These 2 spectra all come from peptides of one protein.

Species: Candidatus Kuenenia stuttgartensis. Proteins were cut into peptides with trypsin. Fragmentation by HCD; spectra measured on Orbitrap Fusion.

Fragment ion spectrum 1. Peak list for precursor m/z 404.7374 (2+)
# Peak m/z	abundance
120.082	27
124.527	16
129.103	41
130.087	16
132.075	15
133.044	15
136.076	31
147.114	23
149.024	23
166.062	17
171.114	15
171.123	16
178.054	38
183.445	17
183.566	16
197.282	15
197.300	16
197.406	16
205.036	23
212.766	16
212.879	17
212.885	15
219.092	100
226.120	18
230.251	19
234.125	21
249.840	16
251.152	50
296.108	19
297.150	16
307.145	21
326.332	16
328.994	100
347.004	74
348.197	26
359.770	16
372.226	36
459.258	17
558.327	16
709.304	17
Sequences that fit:
* LHVSPQK: very strong
Ions assigned: 251.152 -> b2 | 129.103 -> y1-H2O | 372.226 -> y3 | 348.197 -> y6++ | 147.114 -> y1 | 459.258 -> y4 | 558.327 -> y5 | 130.087 -> y1-NH3

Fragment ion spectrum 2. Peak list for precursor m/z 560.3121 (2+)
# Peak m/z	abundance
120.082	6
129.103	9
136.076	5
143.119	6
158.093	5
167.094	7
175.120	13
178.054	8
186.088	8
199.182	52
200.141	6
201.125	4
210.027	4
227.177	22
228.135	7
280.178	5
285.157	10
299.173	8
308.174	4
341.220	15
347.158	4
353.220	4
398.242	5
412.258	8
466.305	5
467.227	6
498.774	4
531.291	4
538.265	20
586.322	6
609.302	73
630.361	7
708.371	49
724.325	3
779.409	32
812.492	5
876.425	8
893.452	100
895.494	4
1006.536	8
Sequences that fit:
* LLNAVAAYER: very strong
Ions assigned: 893.452 -> y8 | 609.302 -> y5 | 199.182 -> a2 | 708.371 -> y6 | 779.409 -> y7 | 227.177 -> b2 | 538.265 -> y4 | 341.220 -> b3 | 175.120 -> y1 | 285.157 -> int(NAV) | 299.173 -> int(LNA) | 1006.536 -> y9 | 412.258 -> b4 | 876.425 -> y8-NH3 | 186.088 -> int(NA) | 228.135 -> int(LN) | 200.141 -> int(LN-CO) | 467.227 -> y3 | 158.093 -> y1-NH3 | 136.076 -> Imm-Y | 398.242 -> int(LNAV)

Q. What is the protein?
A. Type III pantothenate kinase (coaX, Q1Q061, Kuenenia stuttgartiensis).

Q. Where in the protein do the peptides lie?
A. LHVSPQK (77-83), LLNAVAAYER (107-116).

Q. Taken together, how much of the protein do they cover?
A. That is 17 of 254 residues, so 7%.